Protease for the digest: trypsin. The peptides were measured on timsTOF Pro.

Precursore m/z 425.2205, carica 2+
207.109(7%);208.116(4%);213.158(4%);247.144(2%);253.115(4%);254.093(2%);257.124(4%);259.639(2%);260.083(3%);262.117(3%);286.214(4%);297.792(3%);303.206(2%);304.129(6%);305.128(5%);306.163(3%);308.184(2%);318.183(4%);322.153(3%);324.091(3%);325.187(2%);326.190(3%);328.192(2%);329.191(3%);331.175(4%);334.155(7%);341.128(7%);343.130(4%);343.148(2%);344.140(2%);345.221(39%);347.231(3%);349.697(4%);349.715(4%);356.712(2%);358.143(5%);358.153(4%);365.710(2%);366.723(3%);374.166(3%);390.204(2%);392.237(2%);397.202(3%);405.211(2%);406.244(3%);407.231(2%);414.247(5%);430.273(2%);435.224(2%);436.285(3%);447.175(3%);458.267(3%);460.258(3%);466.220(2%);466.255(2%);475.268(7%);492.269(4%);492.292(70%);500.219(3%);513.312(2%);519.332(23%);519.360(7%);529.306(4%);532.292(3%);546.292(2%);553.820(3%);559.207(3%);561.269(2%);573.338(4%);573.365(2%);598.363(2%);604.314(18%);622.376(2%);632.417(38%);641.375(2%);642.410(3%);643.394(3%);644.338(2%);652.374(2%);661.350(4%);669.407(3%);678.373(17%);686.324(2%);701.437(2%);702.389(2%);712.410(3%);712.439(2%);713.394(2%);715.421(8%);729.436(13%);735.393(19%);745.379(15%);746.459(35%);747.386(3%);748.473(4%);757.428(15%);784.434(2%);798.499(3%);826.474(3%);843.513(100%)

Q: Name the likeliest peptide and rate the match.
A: NGWFVAR
How sure: fairly confident, 95%

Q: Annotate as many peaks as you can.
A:
318.183 int FVA
328.192 y3-NH3+
331.175 y5-NH3++
341.128 b3-NH3+
345.221 y3+
358.153 b3+
475.268 y4-NH3+
492.292 y4+
661.350 y5-NH3+
678.373 y5+
735.393 y6+

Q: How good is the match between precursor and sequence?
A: theoretical_mz=425.2219; error=-3.4 ppm.